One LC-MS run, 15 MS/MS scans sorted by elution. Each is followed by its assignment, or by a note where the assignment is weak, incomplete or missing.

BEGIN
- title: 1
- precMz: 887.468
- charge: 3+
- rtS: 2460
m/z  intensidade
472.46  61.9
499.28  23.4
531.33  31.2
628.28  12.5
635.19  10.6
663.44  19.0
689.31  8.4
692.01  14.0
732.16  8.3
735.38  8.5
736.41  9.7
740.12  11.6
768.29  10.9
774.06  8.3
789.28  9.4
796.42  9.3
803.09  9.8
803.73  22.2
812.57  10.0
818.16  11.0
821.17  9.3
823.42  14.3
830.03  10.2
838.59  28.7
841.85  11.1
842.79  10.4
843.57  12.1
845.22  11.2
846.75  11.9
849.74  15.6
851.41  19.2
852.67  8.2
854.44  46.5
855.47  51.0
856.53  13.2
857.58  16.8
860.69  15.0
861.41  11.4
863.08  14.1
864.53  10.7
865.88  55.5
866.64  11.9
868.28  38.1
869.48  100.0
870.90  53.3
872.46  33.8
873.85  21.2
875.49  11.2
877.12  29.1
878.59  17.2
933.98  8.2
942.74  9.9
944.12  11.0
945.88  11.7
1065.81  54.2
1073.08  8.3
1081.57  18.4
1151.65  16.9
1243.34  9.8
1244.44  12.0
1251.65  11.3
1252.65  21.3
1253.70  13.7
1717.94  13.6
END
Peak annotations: y4+ 499.28; y6++ 472.46; y10++ 663.44; y12++ 735.38; y19++ 1065.81; y21++ 1151.65; y21+++ 768.29; b3+ 531.33; b5+ 689.31; b16+ 1717.94; b18++ 1081.57; y5-H2O+ 838.59; y15-H2O++ 877.12; b7-H2O+ 872.46; b14-H2O++ 736.41; y11++ or y18+++ 692.01
Leading candidate: (tmt)-EGN(deam)GTSNSTLSGPGLDSK(tmt)PGK(ac)R [possible, 40%]

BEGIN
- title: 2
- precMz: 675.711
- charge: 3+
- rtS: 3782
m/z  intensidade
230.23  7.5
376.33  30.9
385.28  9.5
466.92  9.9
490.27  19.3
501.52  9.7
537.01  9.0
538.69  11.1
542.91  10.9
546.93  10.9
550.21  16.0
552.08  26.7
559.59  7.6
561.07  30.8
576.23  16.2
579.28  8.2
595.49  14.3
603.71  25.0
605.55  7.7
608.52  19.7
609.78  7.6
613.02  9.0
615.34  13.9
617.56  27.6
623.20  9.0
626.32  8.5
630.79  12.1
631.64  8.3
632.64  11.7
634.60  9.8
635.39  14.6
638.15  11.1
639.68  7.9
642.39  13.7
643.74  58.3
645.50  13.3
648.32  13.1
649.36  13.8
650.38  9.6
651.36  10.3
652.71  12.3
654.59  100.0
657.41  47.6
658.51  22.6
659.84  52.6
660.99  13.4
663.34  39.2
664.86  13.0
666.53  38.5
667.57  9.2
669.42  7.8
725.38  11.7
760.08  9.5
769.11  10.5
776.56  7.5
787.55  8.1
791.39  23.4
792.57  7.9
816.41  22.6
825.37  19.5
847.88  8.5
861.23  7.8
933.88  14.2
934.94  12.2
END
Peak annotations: y1+ 376.33; y2+ 490.27; y4+ 791.39; b4++ 385.28; b5++ 466.92; b7++ 561.07; b8++ 617.56; p-H2O+++ 669.42; y4+ 13C 792.57
Leading candidate: (tmt)-RHVFYSTIDWNK(tmt) via the M+1 peak [probable, 95%]
Calculated mass: 2023.1045 Da | Organism: Homo sapiens

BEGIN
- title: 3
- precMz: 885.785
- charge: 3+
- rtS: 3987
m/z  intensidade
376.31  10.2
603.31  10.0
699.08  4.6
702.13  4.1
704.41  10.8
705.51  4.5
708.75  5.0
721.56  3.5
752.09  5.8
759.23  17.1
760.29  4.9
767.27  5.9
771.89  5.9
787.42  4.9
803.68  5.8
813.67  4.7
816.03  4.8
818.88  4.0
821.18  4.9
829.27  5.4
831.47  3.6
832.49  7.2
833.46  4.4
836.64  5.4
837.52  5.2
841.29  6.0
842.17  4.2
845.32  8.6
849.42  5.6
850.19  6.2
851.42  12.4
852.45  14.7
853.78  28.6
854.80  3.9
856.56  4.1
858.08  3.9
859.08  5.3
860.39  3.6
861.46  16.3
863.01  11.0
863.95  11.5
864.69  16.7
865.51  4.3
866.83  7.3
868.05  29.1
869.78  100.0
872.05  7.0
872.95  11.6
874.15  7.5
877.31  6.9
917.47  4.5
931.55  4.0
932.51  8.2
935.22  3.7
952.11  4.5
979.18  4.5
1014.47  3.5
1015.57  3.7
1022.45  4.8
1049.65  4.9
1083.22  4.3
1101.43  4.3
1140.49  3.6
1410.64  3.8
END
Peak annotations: y1+ 376.31; y3+ 603.31; y4+ 704.41; y5+ 851.42; y6+ 1014.47; y11++ 752.09; y13++ 845.32; b6+ 869.78; b6-NH3+ 852.45; y4+ 13C 705.51
Leading candidate: (tmt)-EDQPAVPGETQGDSYFTGK(ac)K(tmt) via the M+1 peak [confident, 98%]
Calculated mass: 2653.3277 Da | Organism: Homo sapiens

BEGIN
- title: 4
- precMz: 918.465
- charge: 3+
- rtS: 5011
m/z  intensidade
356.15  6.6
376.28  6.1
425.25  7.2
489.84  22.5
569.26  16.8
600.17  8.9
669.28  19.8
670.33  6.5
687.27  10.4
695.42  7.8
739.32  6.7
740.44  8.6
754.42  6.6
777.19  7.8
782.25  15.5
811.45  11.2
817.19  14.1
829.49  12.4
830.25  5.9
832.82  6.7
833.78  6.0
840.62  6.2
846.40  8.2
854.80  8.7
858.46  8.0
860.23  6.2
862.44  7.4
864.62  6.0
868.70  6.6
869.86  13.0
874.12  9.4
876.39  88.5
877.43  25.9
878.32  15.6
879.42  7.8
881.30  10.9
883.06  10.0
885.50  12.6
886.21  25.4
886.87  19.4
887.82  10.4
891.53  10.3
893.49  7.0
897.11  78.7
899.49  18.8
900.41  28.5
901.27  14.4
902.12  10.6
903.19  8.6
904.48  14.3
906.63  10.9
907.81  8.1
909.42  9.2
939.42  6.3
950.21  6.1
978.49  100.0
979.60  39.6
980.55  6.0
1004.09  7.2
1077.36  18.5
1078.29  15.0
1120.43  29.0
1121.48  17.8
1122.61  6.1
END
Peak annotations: y4+ 569.26; y5+ 739.32; y7+ 881.30; y8+ 978.49; y8++ 489.84; y14++ 817.19; y16++ 939.42; b5+ 777.19; b6+ 876.39; b8+ 1120.43; b6-H2O+ 858.46; b13-H2O++ 829.49; b6+ 13C 877.43; y8+ 13C 979.60; b8+ 13C 1121.48
Leading candidate: (tmt)-SEETTVPFPEESIVPAAK(ac)PC(cam)HR via the M+1 peak [likely, 75%]

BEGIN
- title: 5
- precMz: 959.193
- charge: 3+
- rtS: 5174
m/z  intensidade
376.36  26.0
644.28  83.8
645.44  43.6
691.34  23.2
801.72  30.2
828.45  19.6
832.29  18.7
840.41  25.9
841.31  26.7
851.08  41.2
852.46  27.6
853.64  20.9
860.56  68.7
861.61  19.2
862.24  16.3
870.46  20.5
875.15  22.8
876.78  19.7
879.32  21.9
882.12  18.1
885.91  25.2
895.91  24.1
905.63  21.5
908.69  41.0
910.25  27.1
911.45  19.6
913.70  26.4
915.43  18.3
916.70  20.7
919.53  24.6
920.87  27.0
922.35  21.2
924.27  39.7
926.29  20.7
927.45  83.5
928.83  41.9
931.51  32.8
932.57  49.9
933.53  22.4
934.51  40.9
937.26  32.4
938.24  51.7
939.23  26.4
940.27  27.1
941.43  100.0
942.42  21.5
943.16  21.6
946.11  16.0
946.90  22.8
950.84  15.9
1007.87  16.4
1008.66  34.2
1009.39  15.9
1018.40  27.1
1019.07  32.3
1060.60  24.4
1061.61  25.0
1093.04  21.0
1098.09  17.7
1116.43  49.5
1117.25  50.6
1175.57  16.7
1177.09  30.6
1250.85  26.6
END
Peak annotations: y1+ 376.36; y4+ 691.34; y6+ 932.57; y8+ 1060.60; y9+ 1175.57; y15++ 885.91; y18++ 1018.40; y20++ 1116.43; b4+ 644.28; b6+ 840.41; b8+ 1008.66; b19++ 1007.87; b20++ 1093.04; y6-NH3+ 915.43; b7-H2O+ 919.53; b17-H2O++ 927.45; b4+ 13C 645.44; y6+ 13C 933.53
Leading candidate: (tmt)-SVIDPVPAPVGDSHVDGAAK(ac)SLDK(tmt) via the M+1 peak [probable, 90%]
Calculated mass: 2873.5540 Da | Organism: Homo sapiens

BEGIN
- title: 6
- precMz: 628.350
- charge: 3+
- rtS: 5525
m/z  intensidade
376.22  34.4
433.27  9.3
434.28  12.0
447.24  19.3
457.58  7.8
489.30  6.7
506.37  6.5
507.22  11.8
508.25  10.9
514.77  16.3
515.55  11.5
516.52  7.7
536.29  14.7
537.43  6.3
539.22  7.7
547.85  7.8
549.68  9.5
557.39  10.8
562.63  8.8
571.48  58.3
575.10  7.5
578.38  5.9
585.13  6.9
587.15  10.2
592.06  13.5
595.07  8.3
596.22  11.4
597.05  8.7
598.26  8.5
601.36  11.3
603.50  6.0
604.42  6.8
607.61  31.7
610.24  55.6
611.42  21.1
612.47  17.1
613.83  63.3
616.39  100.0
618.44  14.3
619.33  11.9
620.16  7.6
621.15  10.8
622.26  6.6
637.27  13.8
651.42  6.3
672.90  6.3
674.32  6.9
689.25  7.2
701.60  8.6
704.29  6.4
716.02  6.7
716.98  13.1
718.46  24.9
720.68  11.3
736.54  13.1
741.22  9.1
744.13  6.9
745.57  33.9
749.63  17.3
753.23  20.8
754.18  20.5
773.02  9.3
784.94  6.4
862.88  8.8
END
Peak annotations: none
Leading candidate: no confident match

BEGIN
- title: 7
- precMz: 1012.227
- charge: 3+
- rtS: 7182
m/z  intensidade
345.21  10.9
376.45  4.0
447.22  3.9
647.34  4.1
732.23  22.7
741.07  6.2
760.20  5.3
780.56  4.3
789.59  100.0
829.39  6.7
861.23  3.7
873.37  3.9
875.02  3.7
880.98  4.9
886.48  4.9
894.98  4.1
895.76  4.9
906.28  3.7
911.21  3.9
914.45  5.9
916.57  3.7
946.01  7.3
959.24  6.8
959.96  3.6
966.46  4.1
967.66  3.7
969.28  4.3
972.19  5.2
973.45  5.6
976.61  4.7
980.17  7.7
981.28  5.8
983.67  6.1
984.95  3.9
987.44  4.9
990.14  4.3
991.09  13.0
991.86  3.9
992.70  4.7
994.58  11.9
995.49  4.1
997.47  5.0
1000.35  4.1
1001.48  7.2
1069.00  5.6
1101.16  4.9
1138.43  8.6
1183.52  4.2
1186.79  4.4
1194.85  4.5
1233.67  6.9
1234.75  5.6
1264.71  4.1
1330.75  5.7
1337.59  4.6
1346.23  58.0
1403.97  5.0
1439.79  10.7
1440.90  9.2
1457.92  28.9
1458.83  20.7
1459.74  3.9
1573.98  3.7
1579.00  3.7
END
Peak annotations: y1+ 376.45; y2+ 447.22; y4+ 647.34; y12+ 1457.92; y21++ 1346.23; b1+ 345.21; b9++ 732.23; b10++ 789.59; b17++ 1138.43; b18++ 1194.85; y12-H2O+ 1439.79; y12-H2O+ 13C 1440.90; y12+ 13C 1458.83
Leading candidate: (tmt)-N(deam)GFIQSLK(tmt)DDPSQSANLLAEAK(tmt) [probable, 85%]; else (tmt)-NGFIQ(deam)SLK(tmt)DDPSQSANLLAEAK(tmt) [unlikely, 5%]
Localization is not certain.
Calculated mass: 3033.6591 Da | Organism: Staphylococcus aureus

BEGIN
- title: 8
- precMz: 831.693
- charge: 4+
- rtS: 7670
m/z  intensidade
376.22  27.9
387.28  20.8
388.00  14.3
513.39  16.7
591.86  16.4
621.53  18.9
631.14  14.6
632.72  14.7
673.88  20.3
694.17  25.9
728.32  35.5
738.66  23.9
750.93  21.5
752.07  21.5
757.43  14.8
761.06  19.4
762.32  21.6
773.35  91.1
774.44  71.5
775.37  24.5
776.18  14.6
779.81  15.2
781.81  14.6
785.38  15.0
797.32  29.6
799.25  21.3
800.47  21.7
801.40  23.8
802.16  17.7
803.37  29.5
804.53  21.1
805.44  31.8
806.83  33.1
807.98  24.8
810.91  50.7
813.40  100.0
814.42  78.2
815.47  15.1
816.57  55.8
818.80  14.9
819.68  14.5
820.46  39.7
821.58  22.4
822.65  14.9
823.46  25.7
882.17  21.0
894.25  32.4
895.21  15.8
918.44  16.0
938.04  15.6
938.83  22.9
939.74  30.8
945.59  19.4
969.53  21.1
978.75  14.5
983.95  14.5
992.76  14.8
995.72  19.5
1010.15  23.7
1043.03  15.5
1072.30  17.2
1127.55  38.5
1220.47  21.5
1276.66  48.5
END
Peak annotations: y1+ 376.22; y2+ 513.39; y4+ 773.35; y4++ 387.28; y14++ 969.53; y15++ 1043.03; y18+++ 803.37; b8++ 591.86; b10++ 694.17; b11++ 750.93; b14++ 945.59; b15++ 1010.15; b17++ 1127.55
Leading candidate: (tmt)-SVQFLIQHGFNFNQQ(deam)YAQGIPYHK(tmt) [unlikely, 30%]; else (tmt)-SVQFLIQHGFNFN(deam)QQYAQGIPYHK(tmt) [unlikely, 30%]; else (tmt)-SVQFLIQHGFNFNQ(deam)QYAQGIPYHK(tmt) [unlikely, 15%]; else (tmt)-SVQFLIQHGFN(deam)FNQQYAQGIPYHK(tmt) [unlikely, 10%]
Localization is not certain.
Organism: Homo sapiens

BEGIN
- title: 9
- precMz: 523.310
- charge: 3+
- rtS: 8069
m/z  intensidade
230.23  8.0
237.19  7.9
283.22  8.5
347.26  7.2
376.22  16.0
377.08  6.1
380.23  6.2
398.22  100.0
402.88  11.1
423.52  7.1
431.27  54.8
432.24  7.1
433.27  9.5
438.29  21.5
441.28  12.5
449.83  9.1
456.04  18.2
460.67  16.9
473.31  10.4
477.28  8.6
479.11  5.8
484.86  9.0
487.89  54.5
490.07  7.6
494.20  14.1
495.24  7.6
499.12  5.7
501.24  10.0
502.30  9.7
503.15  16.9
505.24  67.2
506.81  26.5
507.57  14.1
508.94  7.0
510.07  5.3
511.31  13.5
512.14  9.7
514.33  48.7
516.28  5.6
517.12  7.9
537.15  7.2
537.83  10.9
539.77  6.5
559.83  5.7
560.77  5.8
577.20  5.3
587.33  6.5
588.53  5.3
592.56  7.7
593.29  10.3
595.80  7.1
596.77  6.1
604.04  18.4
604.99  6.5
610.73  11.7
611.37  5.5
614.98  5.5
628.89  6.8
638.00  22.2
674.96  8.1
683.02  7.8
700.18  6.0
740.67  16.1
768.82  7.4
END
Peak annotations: y3+ 347.26; y4+ 494.20; y5+ 593.29; y8++ 456.04; b6++ 438.29; b7++ 487.89; b8++ 537.83; b9++ 610.73; y4-NH3+ 477.28
Leading candidate: (tmt)-SQVLFAVVFTAR via the M+1 peak [possible, 40%]; else (tmt)-SDNSK(tmt)SNK(tmt) via the M+1 peak [unlikely, 10%]
More than one peptide fits the precursor and some of the fragments.

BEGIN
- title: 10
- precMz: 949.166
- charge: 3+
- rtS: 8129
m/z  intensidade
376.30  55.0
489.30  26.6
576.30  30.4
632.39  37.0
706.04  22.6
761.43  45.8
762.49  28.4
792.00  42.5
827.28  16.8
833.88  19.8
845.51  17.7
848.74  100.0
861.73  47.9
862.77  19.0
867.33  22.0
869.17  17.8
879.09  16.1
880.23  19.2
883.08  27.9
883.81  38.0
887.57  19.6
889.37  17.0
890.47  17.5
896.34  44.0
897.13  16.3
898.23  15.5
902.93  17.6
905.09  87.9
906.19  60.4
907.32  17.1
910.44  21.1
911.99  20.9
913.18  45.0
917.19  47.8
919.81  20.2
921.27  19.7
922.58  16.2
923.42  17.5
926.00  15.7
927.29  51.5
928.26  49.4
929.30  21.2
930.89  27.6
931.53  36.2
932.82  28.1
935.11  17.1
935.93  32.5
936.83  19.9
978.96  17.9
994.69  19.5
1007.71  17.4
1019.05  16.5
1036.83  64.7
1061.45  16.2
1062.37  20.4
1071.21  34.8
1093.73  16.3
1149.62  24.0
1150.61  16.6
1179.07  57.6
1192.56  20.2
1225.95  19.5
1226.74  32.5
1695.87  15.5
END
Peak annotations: y1+ 376.30; y2+ 489.30; y3+ 576.30; y6+ 889.37; y7+ 1036.83; y8+ 1149.62; y13++ 827.28; b8+ 1061.45; b9+ 1192.56; b11++ 706.04; b14+ 1695.87; b14++ 848.74; b15++ 905.09; b16++ 978.96; b18++ 1071.21; y5+ or b5+ 761.43; y8+ 13C 1150.61
Leading candidate: (tmt)-SVDETTQAMAFDGIIFQGQSLK(tmt) via the M+1 peak [probable, 90%]
Calculated mass: 2843.4781 Da | Organism: Homo sapiens

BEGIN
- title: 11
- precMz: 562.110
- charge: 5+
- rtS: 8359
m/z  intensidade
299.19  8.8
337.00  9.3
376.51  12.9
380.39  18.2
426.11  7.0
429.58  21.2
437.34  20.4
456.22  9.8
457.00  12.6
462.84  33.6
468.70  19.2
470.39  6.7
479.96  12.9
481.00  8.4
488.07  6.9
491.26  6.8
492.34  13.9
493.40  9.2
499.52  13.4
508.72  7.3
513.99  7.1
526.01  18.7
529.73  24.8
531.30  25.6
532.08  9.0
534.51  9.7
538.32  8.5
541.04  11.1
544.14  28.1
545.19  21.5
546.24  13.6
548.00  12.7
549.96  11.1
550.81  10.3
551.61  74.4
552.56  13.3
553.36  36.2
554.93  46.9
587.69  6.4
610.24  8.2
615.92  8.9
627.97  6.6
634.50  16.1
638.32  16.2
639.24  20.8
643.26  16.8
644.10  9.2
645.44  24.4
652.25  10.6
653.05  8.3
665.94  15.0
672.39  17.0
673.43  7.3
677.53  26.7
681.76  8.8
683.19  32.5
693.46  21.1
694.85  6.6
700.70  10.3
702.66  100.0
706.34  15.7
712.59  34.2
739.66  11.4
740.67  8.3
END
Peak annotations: y7++ 488.07; y11++ 702.66; y17+++ 683.19; b4+ 672.39; b4+ 13C 673.43
Leading candidate: (tmt)-LSELSNSQQSVQTLSLWLIHHR via the M+1 peak [unlikely, 35%]

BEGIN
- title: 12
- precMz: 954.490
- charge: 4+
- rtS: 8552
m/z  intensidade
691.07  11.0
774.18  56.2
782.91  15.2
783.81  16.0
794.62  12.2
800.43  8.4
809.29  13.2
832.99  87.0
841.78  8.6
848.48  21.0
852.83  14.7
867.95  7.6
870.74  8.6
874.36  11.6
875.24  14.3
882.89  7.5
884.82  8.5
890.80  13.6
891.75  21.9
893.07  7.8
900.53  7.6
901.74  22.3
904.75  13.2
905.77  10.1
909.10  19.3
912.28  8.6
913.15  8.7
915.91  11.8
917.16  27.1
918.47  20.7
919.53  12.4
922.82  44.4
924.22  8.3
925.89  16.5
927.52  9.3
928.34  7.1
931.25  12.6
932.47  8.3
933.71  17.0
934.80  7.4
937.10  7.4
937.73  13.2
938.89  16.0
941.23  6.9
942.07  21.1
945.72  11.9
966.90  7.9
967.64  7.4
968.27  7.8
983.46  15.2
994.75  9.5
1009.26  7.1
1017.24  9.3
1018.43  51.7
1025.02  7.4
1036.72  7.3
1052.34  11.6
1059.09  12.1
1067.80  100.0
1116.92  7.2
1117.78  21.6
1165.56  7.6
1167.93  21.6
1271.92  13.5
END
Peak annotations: y18++ 966.90; y21++ 1116.92; b6-NH3+ 1018.43
Leading candidate: (tmt)-YWSQQIEESTTVVTTQSAEVGAAETTLTELRR via the M+1 peak [unlikely, 25%]; else (tmt)-YWSQQIEESTTVVTTQ(deam)SAEVGAAETTLTELRR [unlikely, 5%]

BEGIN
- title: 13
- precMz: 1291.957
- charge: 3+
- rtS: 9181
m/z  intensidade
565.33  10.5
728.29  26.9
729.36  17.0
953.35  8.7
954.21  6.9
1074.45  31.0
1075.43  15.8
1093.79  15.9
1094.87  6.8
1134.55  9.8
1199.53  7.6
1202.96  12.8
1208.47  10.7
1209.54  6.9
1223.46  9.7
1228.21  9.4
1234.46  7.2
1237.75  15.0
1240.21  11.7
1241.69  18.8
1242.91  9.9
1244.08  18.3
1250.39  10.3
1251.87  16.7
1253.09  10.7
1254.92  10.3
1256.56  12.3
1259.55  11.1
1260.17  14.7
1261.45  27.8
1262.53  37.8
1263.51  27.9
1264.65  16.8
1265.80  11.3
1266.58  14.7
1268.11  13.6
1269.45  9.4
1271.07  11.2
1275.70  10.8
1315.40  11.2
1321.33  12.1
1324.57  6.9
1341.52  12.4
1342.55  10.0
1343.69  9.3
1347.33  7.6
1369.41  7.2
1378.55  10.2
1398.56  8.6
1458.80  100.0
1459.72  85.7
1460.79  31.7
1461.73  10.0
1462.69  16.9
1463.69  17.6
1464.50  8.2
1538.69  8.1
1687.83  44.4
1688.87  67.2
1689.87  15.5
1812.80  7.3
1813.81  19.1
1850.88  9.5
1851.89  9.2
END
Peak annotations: y8+ 1074.45; y11+ 1462.69; y13+ 1687.83; y14+ 1850.88; b8+ 1134.55; b9+ 1262.53; b11+ 1458.80; b14+ 1812.80; b17++ 1093.79; b20++ 1254.92; b12-NH3+ 1538.69; y8+ 13C 1075.43; b9+ 13C 1263.51; b11+ 13C 1459.72; y11+ 13C 1463.69; y14+ 13C 1851.89
Leading candidate: (tmt)-FGYGYGPYQPVPEQPLYPQPYQPQYQQYTF via the M+1 peak [probable, 90%]
Calculated mass: 3871.8402 Da | Organism: Homo sapiens

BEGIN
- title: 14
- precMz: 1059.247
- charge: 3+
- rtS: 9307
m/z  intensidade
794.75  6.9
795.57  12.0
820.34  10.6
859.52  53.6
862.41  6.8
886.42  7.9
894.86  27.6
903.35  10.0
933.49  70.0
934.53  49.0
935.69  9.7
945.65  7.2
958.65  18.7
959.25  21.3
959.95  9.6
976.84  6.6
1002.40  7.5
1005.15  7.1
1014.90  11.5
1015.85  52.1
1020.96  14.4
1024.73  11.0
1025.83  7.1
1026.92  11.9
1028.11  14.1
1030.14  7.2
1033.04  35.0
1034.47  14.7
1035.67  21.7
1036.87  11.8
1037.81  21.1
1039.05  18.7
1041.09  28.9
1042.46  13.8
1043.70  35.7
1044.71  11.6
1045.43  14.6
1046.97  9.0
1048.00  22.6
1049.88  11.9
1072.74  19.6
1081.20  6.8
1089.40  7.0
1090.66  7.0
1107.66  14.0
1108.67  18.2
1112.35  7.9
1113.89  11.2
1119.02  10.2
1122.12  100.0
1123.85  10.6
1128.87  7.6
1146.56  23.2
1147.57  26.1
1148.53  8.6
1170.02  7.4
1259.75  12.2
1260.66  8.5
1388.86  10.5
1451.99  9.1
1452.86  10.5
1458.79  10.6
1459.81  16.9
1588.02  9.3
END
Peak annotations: y8+ 933.49; y9+ 1033.04; y12+ 1259.75; y14+ 1458.79; y16++ 862.41; y18++ 976.84; y19++ 1005.15; b11+ 1452.86; b12++ 795.57; b13++ 859.52; b15++ 959.25; b16++ 1015.85; b19++ 1122.12; b25++ 1451.99; b18++ or y10-NH3+ 1072.74; y8+ 13C 934.53; y12+ 13C 1260.66
Leading candidate: (tmt)-NYTLVTVFGN(deam)LHQAQLGGVPGTYQLVR [probable, 85%]; else (tmt)-NYTLVTVFGNLHQ(deam)AQLGGVPGTYQLVR [unlikely, 5%]
Localization is not certain.
Calculated mass: 3174.7029 Da | Organism: Homo sapiens

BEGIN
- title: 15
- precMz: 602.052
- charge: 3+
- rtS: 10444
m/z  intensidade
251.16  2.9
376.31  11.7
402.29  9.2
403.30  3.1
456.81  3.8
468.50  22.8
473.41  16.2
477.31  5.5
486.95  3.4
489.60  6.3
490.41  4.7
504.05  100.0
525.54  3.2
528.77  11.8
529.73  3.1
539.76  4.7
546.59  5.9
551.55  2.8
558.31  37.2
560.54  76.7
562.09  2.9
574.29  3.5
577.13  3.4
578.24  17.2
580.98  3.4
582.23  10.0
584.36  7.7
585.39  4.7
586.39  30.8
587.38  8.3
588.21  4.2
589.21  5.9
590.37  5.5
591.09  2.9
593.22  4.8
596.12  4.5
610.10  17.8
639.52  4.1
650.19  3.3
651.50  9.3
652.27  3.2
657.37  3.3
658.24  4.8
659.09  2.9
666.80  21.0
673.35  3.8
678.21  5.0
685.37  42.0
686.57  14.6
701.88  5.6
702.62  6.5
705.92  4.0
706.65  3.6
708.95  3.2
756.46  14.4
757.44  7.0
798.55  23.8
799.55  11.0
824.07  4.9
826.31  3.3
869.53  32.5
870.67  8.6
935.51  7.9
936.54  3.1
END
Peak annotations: y4+ 402.29; y5+ 473.41; y6+ 586.39; y7+ 685.37; y8+ 798.55; y9+ 935.51; y9++ 468.50; b5+ 657.37; b6+ 756.46; b7+ 869.53; b8++ 504.05; b9++ 560.54; b10++ 610.10; b14+++ 558.31; y4+ 13C 403.30; y6+ 13C 587.38; y7+ 13C 686.57; b6+ 13C 757.44; y8+ 13C 799.55; b7+ 13C 870.67; y9+ 13C 936.54
Leading candidate: (tmt)-ILGGSVLHLVLALRGG [confident, 99%]
Calculated mass: 1803.1297 Da | Organism: Homo sapiens

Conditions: The material is from Homo sapiens. Paired high grade serous ovarian cancer cell lines taken from three patients before and after acquiring platinum resistance were treated with carboplatin (8 and 24 hours) or vehicle, in biological triplicate, and profiled by multiomics to find pathways linked to resistance. These runs are the acetylome of the cell lines, multiplexed as six TMT-10plex groups, each with a pooled bridge channel. The sample: material: cells; health: high grade serous ovarian cancer; extract: acetyl-lysine peptide enrichment (acetylome); multiplexed conditions: cell line pairs (platinum-sensitive and resistant), carboplatin 8 h, 24 h or vehicle, plus bridge channel. Proteolysis was carried out with trypsin. These are CID spectra acquired on Orbitrap Fusion. Expect fragment mass errors of up to 0.5 m/z.